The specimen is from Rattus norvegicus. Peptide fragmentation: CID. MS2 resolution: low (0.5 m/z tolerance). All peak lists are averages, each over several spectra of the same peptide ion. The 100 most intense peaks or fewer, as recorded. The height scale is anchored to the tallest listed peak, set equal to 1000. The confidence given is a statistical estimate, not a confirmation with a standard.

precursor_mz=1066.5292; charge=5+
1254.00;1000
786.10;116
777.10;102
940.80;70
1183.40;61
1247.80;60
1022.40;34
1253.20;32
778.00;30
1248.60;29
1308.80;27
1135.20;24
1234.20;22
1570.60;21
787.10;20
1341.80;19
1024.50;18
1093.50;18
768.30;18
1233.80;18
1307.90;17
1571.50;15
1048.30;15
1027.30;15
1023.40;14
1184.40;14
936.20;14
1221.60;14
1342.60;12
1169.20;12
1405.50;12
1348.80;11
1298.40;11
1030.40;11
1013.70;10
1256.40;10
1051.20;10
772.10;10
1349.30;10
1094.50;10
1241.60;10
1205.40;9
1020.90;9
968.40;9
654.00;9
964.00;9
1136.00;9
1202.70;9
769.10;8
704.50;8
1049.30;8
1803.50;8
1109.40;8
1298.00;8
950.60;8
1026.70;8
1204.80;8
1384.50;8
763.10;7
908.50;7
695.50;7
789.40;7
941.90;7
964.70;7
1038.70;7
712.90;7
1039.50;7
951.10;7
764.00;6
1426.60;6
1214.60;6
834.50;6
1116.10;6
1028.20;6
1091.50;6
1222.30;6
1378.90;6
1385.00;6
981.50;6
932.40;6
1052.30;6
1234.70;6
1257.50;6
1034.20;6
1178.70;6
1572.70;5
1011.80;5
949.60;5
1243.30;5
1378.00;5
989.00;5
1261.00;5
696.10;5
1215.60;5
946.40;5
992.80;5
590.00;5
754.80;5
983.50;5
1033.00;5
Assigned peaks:
1183.40 y21^2+
1254.00 y35^3+
1570.60 b13
786.10 b13^2+
1247.80 y35-H2O^3+
777.10 b13-H2O^2+
1571.50 b13 13C
Leading candidate: GIGEWHC[+57.0215]QPLQTYPGTTGPVQVIITETPSQPNSHPIQWNAPEPSHITK (90%)
Modified residues: carbamidomethylation on C7